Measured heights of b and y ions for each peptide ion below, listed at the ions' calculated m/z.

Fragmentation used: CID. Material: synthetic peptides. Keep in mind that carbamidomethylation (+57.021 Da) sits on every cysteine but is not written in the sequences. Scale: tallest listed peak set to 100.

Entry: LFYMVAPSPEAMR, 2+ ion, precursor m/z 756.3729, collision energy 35
261.160 2 b2
377.197 1 y3
424.223 6 b3
479.245 2 y9++
544.765 2 y10++
555.264 6 b4
603.292 4 y5
626.297 20 y11++
654.332 27 b5
690.324 3 y6
699.831 1 y12++
725.369 65 b6
787.377 100 y7
822.422 1 b7
858.414 52 y8
909.454 2 b8
957.482 13 y9
1088.523 5 y10
1251.586 2 y11
1337.627 1 b12

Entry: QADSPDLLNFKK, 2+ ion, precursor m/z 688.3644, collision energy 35
200.103 4 b2
275.208 12 y2
315.130 12 b3
381.747 4 y6++
402.162 13 b4
422.276 11 y3
439.261 9 y7++
487.787 32 y8++
499.215 4 b5
531.303 100 y9++
536.319 32 y4
588.817 41 y10++
614.242 28 b6
615.312 37 b11++
624.335 32 y11++
649.403 32 y5
727.326 8 b7
762.487 89 y6
840.410 7 b8
877.514 12 y7
954.453 8 b9
974.567 69 y8
1061.599 53 y9
1101.521 7 b10
1176.626 33 y10
1229.616 18 b11
1247.663 9 y11

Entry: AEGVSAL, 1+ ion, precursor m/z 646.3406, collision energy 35
201.087 4 b2
258.108 11 b3
290.171 4 y3
357.177 28 b4
389.239 4 y4
444.209 19 b5
446.261 14 y5
515.246 100 b6
575.304 1 y6

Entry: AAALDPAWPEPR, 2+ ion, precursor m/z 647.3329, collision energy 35
214.119 7 b3
272.172 11 y2
327.203 8 b4
401.214 2 y3
426.722 15 y7++
442.230 32 b5
484.235 3 y8++
498.267 89 y4
539.282 1 b6
540.777 4 y9++
576.296 13 y10++
610.320 12 b7
611.814 5 y11++
684.346 17 y5
755.383 3 y6
796.399 73 b8
852.436 100 y7
893.452 1 b9
967.463 41 y8
1022.494 9 b10
1080.547 6 y9
1151.584 1 y10

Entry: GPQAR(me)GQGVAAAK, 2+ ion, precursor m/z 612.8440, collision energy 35
218.150 32 y2
283.140 6 b3
289.187 31 y3
354.177 8 b4
355.191 6 b7++
360.224 41 y4
383.701 3 b8++
433.236 12 b9++
459.293 14 y5
468.754 25 b10++
471.778 3 y10++
504.273 39 b11++
516.314 19 y6
524.294 23 b5
535.807 7 y11++
539.791 28 b12++
581.315 27 b6
584.333 22 y12++
644.373 2 y7
701.394 26 y8
709.374 35 b7
766.395 13 b8
865.464 70 b9
871.511 4 y9
936.501 74 b10
942.548 9 y10
1007.538 99 b11
1078.575 100 b12

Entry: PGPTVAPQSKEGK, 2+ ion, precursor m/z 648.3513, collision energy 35
204.134 7 y2
252.134 2 b3
333.177 4 y3
353.182 7 b4
387.211 2 y7++
452.250 20 b5
461.272 5 y4
472.264 3 y9++
522.788 2 y10++
523.287 32 b6
546.788 4 b11++
548.304 8 y5
571.314 91 y11++
575.299 9 b12++
599.825 32 y12++
620.340 5 b7
676.362 2 y6
748.399 3 b8
773.415 89 y7
835.431 2 b9
844.452 100 y8
943.521 19 y9
963.526 7 b10
1044.568 5 y10
1092.568 16 b11
1141.621 6 y11
1149.590 3 b12
1198.643 3 y12

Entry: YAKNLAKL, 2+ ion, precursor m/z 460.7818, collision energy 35
132.102 1 y1
235.108 19 b2
260.197 23 y2
295.668 1 b5++
331.234 10 y3
343.732 40 y6++
363.203 8 b3
379.250 14 y7++
395.235 84 b7++
444.318 11 y4
477.246 4 b4
558.361 29 y5
590.330 13 b5
661.367 100 b6
686.456 40 y6
757.493 10 y7
789.462 16 b7

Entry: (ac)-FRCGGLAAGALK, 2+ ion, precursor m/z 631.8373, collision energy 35
260.197 16 y2
331.234 4 y3
346.187 7 b2
367.176 5 b6++
388.255 17 y4
402.695 40 b7++
438.213 39 b8++
459.293 20 y5
466.724 39 b9++
502.243 4 b10++
506.218 3 b3
530.330 15 y6
537.298 6 y11++
563.240 2 b4
620.261 6 b5
643.414 2 y7
700.435 4 y8
733.345 35 b6
757.457 10 y9
804.382 46 b7
875.419 27 b8
917.487 15 y10
932.441 35 b9
1003.478 100 b10
1116.562 63 b11

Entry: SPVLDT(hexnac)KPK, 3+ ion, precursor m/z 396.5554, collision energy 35
122.586 1 y2++
147.113 2 y1
185.092 13 b2
186.634 13 y3++
244.166 7 y2
284.160 14 b3
338.697 96 y4++
372.261 4 y3
452.753 5 y6++
472.750 2 b7++
502.287 61 y7++
512.271 100 b5
521.277 3 b8++
550.814 14 y8++

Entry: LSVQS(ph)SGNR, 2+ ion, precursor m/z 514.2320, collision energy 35
175.119 15 y1
201.123 19 b2
217.111 1 y4++
289.162 5 y2
300.192 6 b3
300.611 3 y5++
346.183 18 y3
364.640 7 y6++
414.174 100 y7++
428.250 27 b4
433.215 33 y4
457.690 32 y8++
595.249 1 b5
600.214 64 y5
682.281 2 b6
728.272 14 y6
739.302 3 b7
827.341 20 y7
853.345 10 b8
914.373 14 y8

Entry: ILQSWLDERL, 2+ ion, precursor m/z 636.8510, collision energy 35
227.175 1 b2
288.203 9 y2
355.234 14 b3
416.222 2 y6++
417.246 19 y3
442.266 14 b4
459.738 3 y7++
523.767 5 y8++
532.273 47 y4
571.304 100 b9++
580.309 5 y9++
628.345 21 b5
645.357 28 y5
741.429 22 b6
831.436 45 y6
856.456 9 b7
918.468 68 y7
985.499 10 b8
1046.526 2 y8
1141.600 6 b9

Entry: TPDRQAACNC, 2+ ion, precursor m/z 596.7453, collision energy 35
179.048 18 y1
293.091 61 y2
453.122 36 y3
470.236 7 b4
497.695 3 y8++
507.725 55 b9++
524.159 27 y4
546.221 35 y9++
669.331 62 b6
723.255 11 y6
740.369 100 b7
879.356 8 y7
900.399 38 b8
1014.442 35 b9

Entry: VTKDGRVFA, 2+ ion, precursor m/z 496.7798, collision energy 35
201.123 9 b2
237.123 7 y2
329.218 6 b3
332.674 4 y6++
378.722 5 b7++
396.722 100 y7++
444.245 11 b4
447.246 54 y8++
452.256 25 b8++
549.314 22 y5
657.368 4 b6
664.341 60 y6
756.436 7 b7
792.436 32 y7
893.484 3 y8